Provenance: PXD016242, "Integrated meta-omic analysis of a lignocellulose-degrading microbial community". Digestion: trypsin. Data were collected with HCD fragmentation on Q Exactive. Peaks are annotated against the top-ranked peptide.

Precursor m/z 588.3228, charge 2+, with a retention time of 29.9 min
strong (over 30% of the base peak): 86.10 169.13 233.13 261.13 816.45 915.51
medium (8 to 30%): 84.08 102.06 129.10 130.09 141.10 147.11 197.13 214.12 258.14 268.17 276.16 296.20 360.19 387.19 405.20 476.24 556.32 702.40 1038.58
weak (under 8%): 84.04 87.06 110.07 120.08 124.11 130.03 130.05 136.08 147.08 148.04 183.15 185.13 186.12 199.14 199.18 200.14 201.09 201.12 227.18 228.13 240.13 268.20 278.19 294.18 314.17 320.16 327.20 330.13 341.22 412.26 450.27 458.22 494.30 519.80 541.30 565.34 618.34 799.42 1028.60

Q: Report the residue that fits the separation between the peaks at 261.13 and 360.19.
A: It works out to 99.06, which fits valine (V) (residue mass 99.07).

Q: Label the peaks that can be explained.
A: {"147.11": "y1", "276.16": "y2", "405.20": "y3", "476.24": "y4", "702.40": "y6", "816.45": "y7", "915.51": "y8", "1028.60": "y9", "261.13": "b2", "360.19": "b3", "129.10": "y1-H2O", "130.09": "y1-NH3", "258.14": "y2-H2O", "387.19": "y3-H2O", "458.22": "y4-H2O", "799.42": "y7-NH3", "197.13": "b2-CH4SO", "296.20": "b3-CH4SO", "233.13": "a2", "556.32": "precursor-CH4SO++", "185.13": "internal LA", "186.12": "internal VN-CO", "199.18": "internal LL-CO", "200.14": "internal NL-CO", "201.09": "internal AE", "214.12": "internal VN", "227.18": "internal LL", "228.13": "internal NL", "314.17": "internal LAE", "327.20": "internal LVN", "330.13": "internal AEE", "341.22": "internal NLL", "412.26": "internal NLLA", "84.04": "imm(E-H2O)", "84.08": "imm(K-NH3)", "86.10": "imm(L/I)", "87.06": "imm(N)", "102.06": "imm(E)"}

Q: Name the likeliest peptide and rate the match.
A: M[Oxidation]LVNLLAEEK
Est. probability: 99%